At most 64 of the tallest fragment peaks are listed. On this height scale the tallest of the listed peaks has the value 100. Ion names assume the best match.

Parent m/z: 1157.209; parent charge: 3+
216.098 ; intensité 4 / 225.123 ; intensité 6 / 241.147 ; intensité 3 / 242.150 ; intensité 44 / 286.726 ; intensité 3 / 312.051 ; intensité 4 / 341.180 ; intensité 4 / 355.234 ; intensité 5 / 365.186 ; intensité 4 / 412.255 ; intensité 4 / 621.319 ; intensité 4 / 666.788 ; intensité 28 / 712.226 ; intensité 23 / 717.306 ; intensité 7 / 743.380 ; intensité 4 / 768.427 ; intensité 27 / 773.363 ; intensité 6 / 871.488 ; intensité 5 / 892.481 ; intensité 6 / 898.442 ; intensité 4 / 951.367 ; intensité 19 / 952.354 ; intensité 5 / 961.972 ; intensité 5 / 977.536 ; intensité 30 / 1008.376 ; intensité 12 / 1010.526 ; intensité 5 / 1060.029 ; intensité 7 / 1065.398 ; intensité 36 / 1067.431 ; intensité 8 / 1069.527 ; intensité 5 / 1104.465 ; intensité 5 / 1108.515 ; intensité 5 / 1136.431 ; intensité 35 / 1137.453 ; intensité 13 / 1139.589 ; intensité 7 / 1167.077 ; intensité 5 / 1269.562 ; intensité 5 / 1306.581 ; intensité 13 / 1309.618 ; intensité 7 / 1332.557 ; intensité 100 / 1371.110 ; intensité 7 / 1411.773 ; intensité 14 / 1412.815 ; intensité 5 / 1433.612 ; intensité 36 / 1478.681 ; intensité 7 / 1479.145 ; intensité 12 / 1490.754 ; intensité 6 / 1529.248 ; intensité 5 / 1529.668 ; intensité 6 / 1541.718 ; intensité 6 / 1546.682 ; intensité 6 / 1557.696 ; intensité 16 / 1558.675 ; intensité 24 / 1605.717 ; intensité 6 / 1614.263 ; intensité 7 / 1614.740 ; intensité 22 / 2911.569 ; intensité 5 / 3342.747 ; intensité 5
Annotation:
216.098 int. SQ
225.123 b2-NH3+
242.150 b2+
355.234 b3+
412.255 b4+
666.788 y13++
712.226 y5+
717.306 y14++
951.367 y8+
961.972 b19++
1008.376 y9+
1060.029 b21-H2O++
1065.398 y10+
1136.431 y11+
1167.077 b23++
1269.562 y25-NH3++
1306.581 y26++
1332.557 y13+
1371.110 y27++
1433.612 y14+
1478.681 y29++
1529.668 y15-NH3+
1546.682 y15+
1557.696 y31++
1605.717 y32-NH3++
1614.263 y32++
Peptide matches:
1. LQLGTSQEGQGQTASHGELLTPVAGGPAAGC[+57.0215]C[+57.0215]C[+57.0215]R at M+1 (confidence 70%)
2. LQLGTSQ[+0.9840]EGQGQTASHGELLTPVAGGPAAGC[+57.0215]C[+57.0215]C[+57.0215]R (confidence 15%)
A deamidated peptide is hard to tell from a heavier isotope of the unmodified one.
Protein: Calcium/calmodulin-dependent protein kinase type 1 (CAMK1, Q14012)
Location: 319-352

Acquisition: Species of origin: Homo sapiens. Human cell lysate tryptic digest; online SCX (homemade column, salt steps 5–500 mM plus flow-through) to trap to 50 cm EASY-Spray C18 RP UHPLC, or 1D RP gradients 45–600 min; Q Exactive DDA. Sample conditions: material: cell lysate tryptic digest; method: 1D RP UHPLC-MS/MS, 240 min gradient. The digestion used trypsin. Precursor fragmentation: HCD.